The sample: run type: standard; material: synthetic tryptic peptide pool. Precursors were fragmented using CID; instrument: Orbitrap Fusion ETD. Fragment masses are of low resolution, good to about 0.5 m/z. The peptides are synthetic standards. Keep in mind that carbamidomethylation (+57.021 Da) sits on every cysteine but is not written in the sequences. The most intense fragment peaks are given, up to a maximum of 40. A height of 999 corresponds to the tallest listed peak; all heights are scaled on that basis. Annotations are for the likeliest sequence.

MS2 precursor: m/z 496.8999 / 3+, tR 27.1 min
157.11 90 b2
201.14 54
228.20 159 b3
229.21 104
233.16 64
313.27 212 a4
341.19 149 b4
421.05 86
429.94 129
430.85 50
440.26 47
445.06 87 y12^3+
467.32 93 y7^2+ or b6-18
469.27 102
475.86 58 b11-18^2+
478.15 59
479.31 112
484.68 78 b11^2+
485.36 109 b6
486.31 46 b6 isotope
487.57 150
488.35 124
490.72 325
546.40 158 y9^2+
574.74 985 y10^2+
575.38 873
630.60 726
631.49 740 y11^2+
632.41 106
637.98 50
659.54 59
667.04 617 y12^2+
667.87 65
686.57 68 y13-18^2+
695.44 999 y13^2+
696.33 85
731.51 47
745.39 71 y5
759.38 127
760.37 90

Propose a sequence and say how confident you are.
* VGAIGSAGMSHCWR, firm

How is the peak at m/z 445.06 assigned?
m/z 445.06 is due to y12^3+, that is, the last 12 residues (AIGSAGMSHCWR), charge 3+.

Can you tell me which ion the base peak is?
The peak at m/z 695.44 is the ion y13^2+, which here means the last 13 residues (GAIGSAGMSHCWR), charge 2+.

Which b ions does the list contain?
b2, b3, b4, b6 and b11.